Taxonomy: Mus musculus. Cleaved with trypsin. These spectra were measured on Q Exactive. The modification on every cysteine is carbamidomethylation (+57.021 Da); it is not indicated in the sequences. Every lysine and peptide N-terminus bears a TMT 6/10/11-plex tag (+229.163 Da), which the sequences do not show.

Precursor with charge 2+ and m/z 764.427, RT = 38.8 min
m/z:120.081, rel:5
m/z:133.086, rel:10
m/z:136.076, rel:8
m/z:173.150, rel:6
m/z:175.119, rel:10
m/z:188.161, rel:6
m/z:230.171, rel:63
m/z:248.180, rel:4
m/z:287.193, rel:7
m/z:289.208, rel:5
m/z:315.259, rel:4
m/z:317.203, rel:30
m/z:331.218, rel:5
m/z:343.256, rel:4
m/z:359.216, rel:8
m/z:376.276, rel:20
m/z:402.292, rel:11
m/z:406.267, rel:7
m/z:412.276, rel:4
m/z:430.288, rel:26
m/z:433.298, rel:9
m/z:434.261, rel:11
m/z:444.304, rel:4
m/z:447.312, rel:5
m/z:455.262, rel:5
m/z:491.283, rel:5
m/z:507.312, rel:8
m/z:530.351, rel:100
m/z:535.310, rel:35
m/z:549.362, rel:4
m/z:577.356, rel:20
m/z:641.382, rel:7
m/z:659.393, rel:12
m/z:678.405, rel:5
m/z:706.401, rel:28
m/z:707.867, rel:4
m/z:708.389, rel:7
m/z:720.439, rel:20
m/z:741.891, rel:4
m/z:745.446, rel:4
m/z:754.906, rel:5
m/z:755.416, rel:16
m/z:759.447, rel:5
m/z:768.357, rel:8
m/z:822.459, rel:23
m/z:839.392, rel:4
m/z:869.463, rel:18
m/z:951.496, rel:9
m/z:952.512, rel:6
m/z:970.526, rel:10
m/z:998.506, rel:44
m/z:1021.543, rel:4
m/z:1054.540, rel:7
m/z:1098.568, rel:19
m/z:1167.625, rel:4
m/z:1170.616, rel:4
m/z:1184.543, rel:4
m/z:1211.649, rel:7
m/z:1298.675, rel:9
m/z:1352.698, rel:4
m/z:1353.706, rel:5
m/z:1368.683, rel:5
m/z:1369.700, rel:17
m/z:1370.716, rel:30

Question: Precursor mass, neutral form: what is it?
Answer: In daltons, 1526.839, from (m/z − 1.00728) × 2.

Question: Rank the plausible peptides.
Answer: SIFEYEPGK
Estimated confidence: very strong

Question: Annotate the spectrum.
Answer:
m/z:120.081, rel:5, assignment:immonium F
m/z:133.086, rel:10, assignment:?
m/z:136.076, rel:8, assignment:immonium Y
m/z:173.150, rel:6, assignment:?
m/z:175.119, rel:10, assignment:?
m/z:188.161, rel:6, assignment:?
m/z:230.171, rel:63, assignment:cleaved tag
m/z:248.180, rel:4, assignment:?
m/z:287.193, rel:7, assignment:?
m/z:289.208, rel:5, assignment:a1
m/z:315.259, rel:4, assignment:?
m/z:317.203, rel:30, assignment:b1
m/z:331.218, rel:5, assignment:?
m/z:343.256, rel:4, assignment:?
m/z:359.216, rel:8, assignment:?
m/z:376.276, rel:20, assignment:y1
m/z:402.292, rel:11, assignment:a2
m/z:406.267, rel:7, assignment:?
m/z:412.276, rel:4, assignment:b2-H2O
m/z:430.288, rel:26, assignment:b2
m/z:433.298, rel:9, assignment:y2
m/z:434.261, rel:11, assignment:?
m/z:444.304, rel:4, assignment:?
m/z:447.312, rel:5, assignment:?
m/z:455.262, rel:5, assignment:?
m/z:491.283, rel:5, assignment:?
m/z:507.312, rel:8, assignment:?
m/z:530.351, rel:100, assignment:y3
m/z:535.310, rel:35, assignment:?
m/z:549.362, rel:4, assignment:a3
m/z:577.356, rel:20, assignment:b3
m/z:641.382, rel:7, assignment:y4-H2O
m/z:659.393, rel:12, assignment:y4
m/z:678.405, rel:5, assignment:a4
m/z:706.401, rel:28, assignment:b4
m/z:707.867, rel:4, assignment:?
m/z:708.389, rel:7, assignment:?
m/z:720.439, rel:20, assignment:?
m/z:741.891, rel:4, assignment:?
m/z:745.446, rel:4, assignment:?
m/z:754.906, rel:5, assignment:?
m/z:755.416, rel:16, assignment:p-H2O^2+
m/z:759.447, rel:5, assignment:?
m/z:768.357, rel:8, assignment:?
m/z:822.459, rel:23, assignment:y5
m/z:839.392, rel:4, assignment:?
m/z:869.463, rel:18, assignment:b5
m/z:951.496, rel:9, assignment:y6
m/z:952.512, rel:6, assignment:?
m/z:970.526, rel:10, assignment:?
m/z:998.506, rel:44, assignment:b6
m/z:1021.543, rel:4, assignment:?
m/z:1054.540, rel:7, assignment:?
m/z:1098.568, rel:19, assignment:y7
m/z:1167.625, rel:4, assignment:?
m/z:1170.616, rel:4, assignment:?
m/z:1184.543, rel:4, assignment:?
m/z:1211.649, rel:7, assignment:y8
m/z:1298.675, rel:9, assignment:?
m/z:1352.698, rel:4, assignment:?
m/z:1353.706, rel:5, assignment:?
m/z:1368.683, rel:5, assignment:?
m/z:1369.700, rel:17, assignment:?
m/z:1370.716, rel:30, assignment:?

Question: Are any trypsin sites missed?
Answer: It has none.